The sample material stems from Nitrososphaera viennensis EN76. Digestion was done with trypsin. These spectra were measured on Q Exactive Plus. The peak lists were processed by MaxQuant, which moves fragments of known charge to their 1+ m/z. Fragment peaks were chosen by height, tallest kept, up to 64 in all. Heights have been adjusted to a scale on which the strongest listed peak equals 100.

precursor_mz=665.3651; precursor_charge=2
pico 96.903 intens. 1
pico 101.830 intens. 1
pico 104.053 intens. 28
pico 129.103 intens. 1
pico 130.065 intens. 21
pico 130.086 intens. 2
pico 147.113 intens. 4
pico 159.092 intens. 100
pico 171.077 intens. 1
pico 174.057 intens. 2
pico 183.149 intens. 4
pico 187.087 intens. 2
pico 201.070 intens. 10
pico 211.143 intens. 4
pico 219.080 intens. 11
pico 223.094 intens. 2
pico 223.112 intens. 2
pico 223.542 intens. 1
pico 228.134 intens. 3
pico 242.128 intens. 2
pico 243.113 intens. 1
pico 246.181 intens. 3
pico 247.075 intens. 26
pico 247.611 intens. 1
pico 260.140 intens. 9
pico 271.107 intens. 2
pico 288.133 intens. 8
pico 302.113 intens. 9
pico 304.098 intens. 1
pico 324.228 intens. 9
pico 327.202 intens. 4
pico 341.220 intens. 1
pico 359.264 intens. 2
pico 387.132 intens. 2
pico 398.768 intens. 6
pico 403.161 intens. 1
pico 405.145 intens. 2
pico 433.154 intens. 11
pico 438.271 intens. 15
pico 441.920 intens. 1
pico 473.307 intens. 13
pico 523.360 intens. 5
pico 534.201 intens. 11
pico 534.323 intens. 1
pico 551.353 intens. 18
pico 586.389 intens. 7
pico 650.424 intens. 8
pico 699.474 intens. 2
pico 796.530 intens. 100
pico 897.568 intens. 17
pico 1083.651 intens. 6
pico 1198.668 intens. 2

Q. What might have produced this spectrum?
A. {"MDWTPLINLVK": "very strong, 99%"}

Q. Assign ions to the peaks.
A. {"y7": 796.530, "immonium W": 159.092, "immonium M": 104.053, "b2": 247.075, "internal PLINL": 551.353, "y8": 897.568, "internal PLIN": 438.271, "y4": 473.307, "b3": 433.154, "a2": 219.080, "b4": 534.201, "internal DW": 302.113, "internal PLI": 324.228, "internal WT-CO": 260.140, "internal WT": 288.133, "internal PLINLV": 650.424, "y5": 586.389, "y9": 1083.651, "y7++": 398.768, "internal PL-CO": 183.149, "y1": 147.113, "internal NLV": 327.202, "internal PL": 211.143, "y2": 246.181, "internal IN": 228.134, "y6": 699.474, "y1-NH3": 130.086, "y10": 1198.668, "y3": 359.264, "y1-H2O": 129.103, "internal LIN": 341.220, "internal DWT": 403.161}

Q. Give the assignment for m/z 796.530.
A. The peak at m/z 796.530 is the ion y7, which here means the last 7 residues (PLINLVK), charge 1+.

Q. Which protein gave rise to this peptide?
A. GRAM domain-containing protein (NVIE_020640, A0A060HMD8), residues 147 to 157.

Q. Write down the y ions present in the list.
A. y1, y2, y3, y4, y5, y6, y7, y8, y9 and y10.

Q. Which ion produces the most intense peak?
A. The m/z 796.530 peak is y7, meaning the last 7 residues (PLINLVK), charge 1+.